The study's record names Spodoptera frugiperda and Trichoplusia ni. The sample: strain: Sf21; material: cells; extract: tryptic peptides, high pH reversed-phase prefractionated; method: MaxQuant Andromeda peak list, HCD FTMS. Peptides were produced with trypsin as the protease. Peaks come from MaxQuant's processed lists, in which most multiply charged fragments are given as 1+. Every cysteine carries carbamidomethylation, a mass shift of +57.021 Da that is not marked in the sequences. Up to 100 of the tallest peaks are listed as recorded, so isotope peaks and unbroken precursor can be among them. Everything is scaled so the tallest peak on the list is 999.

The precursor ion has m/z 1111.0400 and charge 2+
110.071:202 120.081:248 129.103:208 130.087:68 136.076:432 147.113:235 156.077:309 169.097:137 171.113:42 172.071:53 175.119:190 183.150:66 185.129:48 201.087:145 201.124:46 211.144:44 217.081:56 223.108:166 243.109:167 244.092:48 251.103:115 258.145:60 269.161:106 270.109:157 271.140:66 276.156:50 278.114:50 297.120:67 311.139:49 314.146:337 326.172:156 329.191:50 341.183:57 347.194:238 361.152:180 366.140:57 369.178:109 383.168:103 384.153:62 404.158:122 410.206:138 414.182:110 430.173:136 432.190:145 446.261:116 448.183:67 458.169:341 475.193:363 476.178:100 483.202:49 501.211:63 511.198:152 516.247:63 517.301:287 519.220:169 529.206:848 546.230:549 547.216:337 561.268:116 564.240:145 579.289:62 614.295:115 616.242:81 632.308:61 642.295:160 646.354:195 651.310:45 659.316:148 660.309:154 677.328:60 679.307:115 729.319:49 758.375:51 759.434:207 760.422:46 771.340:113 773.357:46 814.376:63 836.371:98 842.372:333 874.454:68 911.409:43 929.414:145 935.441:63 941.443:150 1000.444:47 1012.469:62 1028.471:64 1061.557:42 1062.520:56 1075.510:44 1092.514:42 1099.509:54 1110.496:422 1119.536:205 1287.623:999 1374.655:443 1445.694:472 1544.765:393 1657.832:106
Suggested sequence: SYNGAAIVASPAGGMDIEAVAEK (prob. 99%)
PTMs: none | Formula: C95H153N25O34S | Monoisotopic mass: 2220.0732 Da | Mass error: -3.5 ppm | Share of listed intensity explained: 58% | Backbone bonds with an ion: 15 of 22 | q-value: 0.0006 | Neutral mass: 2220.065 Da | Residues the ladder does not order: S1-Y2, N3-A6, P11-A12, G14-M15, I17-E18
Matched peaks: 147.113 y1, 276.156 y2, 347.194 y3, 446.261 y4, 517.301 y5, 759.434 y7, 874.454 y8, 1062.520 y10, 1119.536 y11, 1287.623 y13, 1374.655 y14, 1445.694 y15, 1544.765 y16, 1657.832 y17, 251.103 b2, 564.240 b6, 677.328 b7, 129.103 y1-H2O, 130.087 y1-NH3, 258.145 y2-H2O, 679.307 y14-NH3++, 404.158 b4-H2O, 475.193 b5-H2O, 476.178 b5-NH3, 546.230 b6-H2O, 547.216 b6-NH3, 659.316 b7-H2O, 660.309 b7-NH3, 758.375 b8-H2O, 223.108 a2, 169.097 internal PA, 171.113 internal VA, 172.071 internal NG, 185.129 internal AI, 201.087 internal EA, 243.109 internal NGA, 278.114 internal YN, 314.146 internal NGAA, 414.182 internal PAGGM, 529.206 internal PAGGMD, 136.076 imm Y